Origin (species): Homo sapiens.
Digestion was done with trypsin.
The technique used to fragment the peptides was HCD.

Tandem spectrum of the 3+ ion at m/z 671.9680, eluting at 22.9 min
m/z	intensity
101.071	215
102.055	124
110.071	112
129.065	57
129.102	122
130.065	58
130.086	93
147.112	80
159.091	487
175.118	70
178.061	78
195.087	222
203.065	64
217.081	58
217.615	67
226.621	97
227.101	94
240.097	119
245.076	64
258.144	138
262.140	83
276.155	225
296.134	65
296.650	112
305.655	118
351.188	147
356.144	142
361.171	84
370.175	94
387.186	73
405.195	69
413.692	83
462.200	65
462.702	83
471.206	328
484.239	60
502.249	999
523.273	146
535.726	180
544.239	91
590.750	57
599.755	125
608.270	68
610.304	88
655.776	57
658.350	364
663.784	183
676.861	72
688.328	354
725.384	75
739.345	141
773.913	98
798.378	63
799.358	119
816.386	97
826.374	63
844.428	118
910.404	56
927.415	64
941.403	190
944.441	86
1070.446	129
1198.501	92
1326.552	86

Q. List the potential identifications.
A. RGHTASESDEQQWPEEK (firm, 99%)

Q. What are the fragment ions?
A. {"147.112": "y1 +K", "276.155": "y2 +E", "405.195": "y3 +E", "502.249": "y4 +P", "688.328": "y5 +W", "816.386": "y6 +Q", "944.441": "y7 +Q", "351.188": "b3 +RGH", "226.621": "b4(2+) +T", "523.273": "b5 +A", "262.140": "b5(2+)", "610.304": "b6 +S", "305.655": "b6(2+)", "739.345": "b7 +E", "370.175": "b7(2+)", "826.374": "b8 +S", "413.692": "b8(2+)", "941.403": "b9 +D", "471.206": "b9(2+)", "1070.446": "b10 +E", "535.726": "b10(2+)", "1198.501": "b11 +Q", "599.755": "b11(2+)", "1326.552": "b12 +Q", "663.784": "b12(2+)", "129.102": "y1-H2O", "130.086": "y1-NH3", "258.144": "y2-H2O", "387.186": "y3-H2O", "484.239": "y4-H2O", "798.378": "y6-H2O", "799.358": "y6-NH3", "927.415": "y7-NH3", "217.615": "b4-H2O(2+)", "296.650": "b6-H2O(2+)", "361.171": "b7-H2O(2+)", "462.200": "b9-H2O(2+)", "590.750": "b11-H2O(2+)", "195.087": "int(GH)", "203.065": "int(SD)", "217.081": "int(SE)", "227.101": "int(PE)", "245.076": "int(DE)", "296.134": "int(GHT)", "356.144": "int(PEE)", "101.071": "immonium Q", "102.055": "immonium E", "110.071": "immonium H", "159.091": "immonium W"}

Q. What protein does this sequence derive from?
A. Sister chromatid cohesion protein PDS5 homolog B (PDS5B, Q9NTI5), residues 1252 to 1268.

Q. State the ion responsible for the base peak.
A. The identity of the m/z 502.249 peak is y4: the last 4 residues (PEEK), charge 1+.